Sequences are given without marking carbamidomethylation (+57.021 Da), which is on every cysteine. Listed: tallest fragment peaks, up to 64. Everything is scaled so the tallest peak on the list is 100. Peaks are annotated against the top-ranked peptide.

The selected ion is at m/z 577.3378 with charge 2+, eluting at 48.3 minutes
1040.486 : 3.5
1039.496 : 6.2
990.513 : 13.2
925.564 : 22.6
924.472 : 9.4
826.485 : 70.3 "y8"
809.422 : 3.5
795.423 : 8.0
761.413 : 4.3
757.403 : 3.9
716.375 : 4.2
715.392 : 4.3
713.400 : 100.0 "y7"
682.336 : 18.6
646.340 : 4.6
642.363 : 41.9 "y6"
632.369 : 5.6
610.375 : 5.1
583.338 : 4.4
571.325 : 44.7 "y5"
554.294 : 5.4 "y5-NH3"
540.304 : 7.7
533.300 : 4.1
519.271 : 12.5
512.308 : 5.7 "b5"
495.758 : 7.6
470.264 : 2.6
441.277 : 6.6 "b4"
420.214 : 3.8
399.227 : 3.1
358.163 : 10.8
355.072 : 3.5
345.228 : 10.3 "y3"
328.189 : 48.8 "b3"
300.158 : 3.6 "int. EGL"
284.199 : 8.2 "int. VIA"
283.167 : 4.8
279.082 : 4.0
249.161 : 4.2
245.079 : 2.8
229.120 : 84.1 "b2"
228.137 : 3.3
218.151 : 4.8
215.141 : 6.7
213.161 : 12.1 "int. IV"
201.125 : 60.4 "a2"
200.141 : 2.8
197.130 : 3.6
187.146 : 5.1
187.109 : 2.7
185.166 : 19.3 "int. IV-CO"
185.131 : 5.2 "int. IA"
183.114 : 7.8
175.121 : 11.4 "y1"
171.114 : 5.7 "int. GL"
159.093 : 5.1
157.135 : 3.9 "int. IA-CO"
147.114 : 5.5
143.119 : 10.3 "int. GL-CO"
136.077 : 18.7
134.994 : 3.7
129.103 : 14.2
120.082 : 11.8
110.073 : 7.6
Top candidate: DIVIAAPEGLR (confidence 0.99)
Modified residues: none; Elemental formula: C51H88N14O16; Calculated mass: 1152.6503 Da; Intensity explained: 65%; Bonds covered: 7 of 10; Species: Homo sapiens

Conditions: Organism: Homo sapiens. Method used for fragmentation: HCD.